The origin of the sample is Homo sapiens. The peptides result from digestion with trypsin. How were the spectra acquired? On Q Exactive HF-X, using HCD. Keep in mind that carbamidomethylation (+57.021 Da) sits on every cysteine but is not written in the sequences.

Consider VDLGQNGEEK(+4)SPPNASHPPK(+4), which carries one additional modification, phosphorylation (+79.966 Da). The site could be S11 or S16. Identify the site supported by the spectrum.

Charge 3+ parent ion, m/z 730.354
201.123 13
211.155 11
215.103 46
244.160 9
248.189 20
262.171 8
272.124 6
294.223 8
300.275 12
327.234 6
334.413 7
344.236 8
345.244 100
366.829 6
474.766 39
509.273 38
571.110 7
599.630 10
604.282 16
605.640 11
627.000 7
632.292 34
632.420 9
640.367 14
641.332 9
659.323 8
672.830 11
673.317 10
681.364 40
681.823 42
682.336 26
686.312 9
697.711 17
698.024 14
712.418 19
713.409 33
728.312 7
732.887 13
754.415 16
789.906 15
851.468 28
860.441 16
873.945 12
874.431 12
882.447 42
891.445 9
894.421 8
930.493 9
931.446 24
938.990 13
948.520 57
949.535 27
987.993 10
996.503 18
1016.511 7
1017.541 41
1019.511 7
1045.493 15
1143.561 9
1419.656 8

S11 fits y9++ at 474.766, y8 at 851.468 and y9 at 948.520; the alternative, S16, fails to. The modification is on S11: VDLGQNGEEK(+4)S(ph)PPNASHPPK(+4).

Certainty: 99%
Annotated peaks:
y2 +PK(+4): 248.189
y3 +P: 345.244
y6 +ASH: 640.367
y7 +N: 754.415
y8 +P: 851.468
y9 +P: 948.520
y9++: 474.766
y17++: 931.446
y19++ +DL: 1045.493
b2 +VD: 215.103
y3-H2O: 327.234
y10-H3PO4: 1017.541
y10-H3PO4++: 509.273
y14-H3PO4++: 732.887
y15-H3PO4++: 789.906
y16-NH3++: 894.421
y17-H3PO4++: 882.447
y18-H3PO4++: 938.990
y19-H3PO4++: 996.503
b11-H3PO4: 1143.561
int EK(+4)-H2O: 244.160
int EK(+4): 262.171
int PPNASH: 604.282